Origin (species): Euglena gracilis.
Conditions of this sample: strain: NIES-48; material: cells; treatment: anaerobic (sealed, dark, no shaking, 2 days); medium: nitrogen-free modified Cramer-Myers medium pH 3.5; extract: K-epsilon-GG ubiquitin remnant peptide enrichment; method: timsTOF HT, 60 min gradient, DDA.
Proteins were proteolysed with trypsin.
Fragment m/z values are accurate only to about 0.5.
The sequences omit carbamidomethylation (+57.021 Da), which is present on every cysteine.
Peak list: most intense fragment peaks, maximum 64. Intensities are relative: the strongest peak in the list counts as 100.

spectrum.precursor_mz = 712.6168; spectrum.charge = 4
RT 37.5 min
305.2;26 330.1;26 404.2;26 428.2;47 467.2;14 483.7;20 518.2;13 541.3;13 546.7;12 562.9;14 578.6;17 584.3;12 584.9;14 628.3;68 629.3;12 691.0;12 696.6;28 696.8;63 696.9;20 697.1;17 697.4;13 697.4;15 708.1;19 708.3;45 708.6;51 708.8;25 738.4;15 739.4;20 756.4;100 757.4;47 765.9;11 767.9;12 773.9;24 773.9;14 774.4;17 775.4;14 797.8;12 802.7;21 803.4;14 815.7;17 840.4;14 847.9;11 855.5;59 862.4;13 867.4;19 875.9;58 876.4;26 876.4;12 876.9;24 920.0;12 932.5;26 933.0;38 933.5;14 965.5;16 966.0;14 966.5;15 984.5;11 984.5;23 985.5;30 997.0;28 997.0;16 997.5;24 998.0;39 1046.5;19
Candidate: EAEIKNGRLAM(+15.99)IGM(+15.99)FGLEVQSHVTGK
Match confidence: 99%
Could also be: -
PTMs: oxidation on M11 and oxidation on M14 | Molecular formula: C122H203N35O39S2 | Error: -1.3 ppm | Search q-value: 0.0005 | Order not shown by the fragments: E1-E3, I4-M14, T24-K26
Marked peaks: 756.4 (y7) | 628.3 (y6) | 855.5 (y8) | 875.9 (b16^2) | 757.4 (y7+i) | 428.2 (y8^2) | 708.3 (parent-H2O^4) | 933.0 (b17^2) | 997.0 (b18^2) | 305.2 (y3) | 404.2 (y4) | 330.1 (b3) | 773.9 (b14^2) | 984.5 (y9) | 739.4 (y7-NH3) | 1046.5 (b19^2) | 738.4 (y7-H2O) | 541.3 (y5) | 629.3 (y6+i) | 847.9 (b15^2)